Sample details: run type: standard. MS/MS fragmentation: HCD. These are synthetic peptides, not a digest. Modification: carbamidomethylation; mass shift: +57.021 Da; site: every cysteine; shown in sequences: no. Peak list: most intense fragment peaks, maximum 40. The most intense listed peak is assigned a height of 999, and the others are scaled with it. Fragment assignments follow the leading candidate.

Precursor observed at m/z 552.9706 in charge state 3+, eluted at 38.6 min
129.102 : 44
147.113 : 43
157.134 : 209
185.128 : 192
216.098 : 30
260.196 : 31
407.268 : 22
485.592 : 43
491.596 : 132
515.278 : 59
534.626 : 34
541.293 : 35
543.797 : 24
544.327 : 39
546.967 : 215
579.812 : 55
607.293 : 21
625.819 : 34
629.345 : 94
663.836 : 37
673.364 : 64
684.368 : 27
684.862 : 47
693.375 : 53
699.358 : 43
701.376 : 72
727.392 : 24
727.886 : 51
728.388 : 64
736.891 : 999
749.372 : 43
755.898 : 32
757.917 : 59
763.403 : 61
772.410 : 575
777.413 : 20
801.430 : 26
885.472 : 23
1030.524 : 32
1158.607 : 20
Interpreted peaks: 147.11 is y1, 260.20 is y2, 407.27 is y3, 544.33 is y4, 673.36 is y5, 1030.52 is y8, 1158.61 is y9, 579.81 is y9(2+), 629.35 is y10(2+), 693.38 is y11(2+), 736.89 is y12(2+), 491.60 is y12(3+), 772.41 is y13(2+), 515.28 is y13(3+), 185.13 is b2, 885.47 is b8, 625.82 is b11(2+), 699.36 is b12(2+), 755.90 is b13(2+), 129.10 is y1-H2O, 684.37 is y11-H2O(2+), 684.86 is y11-NH3(2+), 727.89 is y12-H2O(2+), 763.40 is y13-H2O(2+), 157.13 is a2, 546.97 is prec-H2O(3+), 216.10 is int SQ, 728.39 is y12-H2O(2+) isotope
Proposed peptide: LASQVKEEVEHFLK
Match confidence: 99%
Modifications: none | Elemental formula: C75H121N19O23 | Calculated mass: 1655.8883 Da | Bonds covered: 12 of 13 | Neutral mass: 1655.890 Da